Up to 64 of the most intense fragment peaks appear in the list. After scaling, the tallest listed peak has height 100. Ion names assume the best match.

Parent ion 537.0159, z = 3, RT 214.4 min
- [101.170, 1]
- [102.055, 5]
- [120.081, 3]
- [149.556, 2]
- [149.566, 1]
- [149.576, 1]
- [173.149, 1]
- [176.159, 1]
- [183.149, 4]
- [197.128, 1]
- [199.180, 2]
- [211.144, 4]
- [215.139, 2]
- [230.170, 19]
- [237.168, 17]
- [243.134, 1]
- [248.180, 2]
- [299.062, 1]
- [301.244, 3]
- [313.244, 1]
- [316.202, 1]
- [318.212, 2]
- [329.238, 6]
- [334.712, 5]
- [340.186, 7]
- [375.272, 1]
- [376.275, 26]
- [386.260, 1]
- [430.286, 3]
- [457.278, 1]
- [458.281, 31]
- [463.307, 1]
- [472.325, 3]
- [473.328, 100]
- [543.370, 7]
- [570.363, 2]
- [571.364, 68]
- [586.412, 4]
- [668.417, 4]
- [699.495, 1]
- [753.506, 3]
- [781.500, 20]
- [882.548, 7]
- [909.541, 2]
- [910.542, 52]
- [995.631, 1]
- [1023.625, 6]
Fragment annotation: 102.055 [imm. E], 183.149 [internal IP-28], 211.144 [internal IP], 215.139 [internal EI-28], 230.170 [whole tag], 237.168 [y2(2+)], 243.134 [internal EI], 301.244 [a1], 329.238 [b1], 340.186 [internal EIP], 376.275 [y1], 430.286 [a2], 458.281 [b2], 473.328 [y2], 543.370 [a3], 571.364 [b3], 586.412 [y3], 668.417 [b4], 699.495 [y4], 753.506 [a5], 781.500 [b5], 882.548 [a6], 910.542 [b6], 995.631 [a7], 1023.625 [b7]
Best candidate: [TMT6plex]-VEIPLEIIPK[TMT6plex] (secure, 99%)
Modifications: a TMT 6/10/11-plex tag on the N-terminus and a TMT 6/10/11-plex tag on K10
Monoisotopic mass: 1608.0268 Da
Error: -0.6 ppm
Bonds covered: 9 of 9
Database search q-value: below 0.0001
Order not fixed by the main ion series: none

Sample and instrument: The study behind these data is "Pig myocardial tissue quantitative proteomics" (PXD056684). Sample origin: Sus scrofa domesticus. Recorded for this sample: strain: Large White; material: myocardial tissue. Protease: trypsin. Which instrument and fragmentation? Orbitrap Fusion and HCD.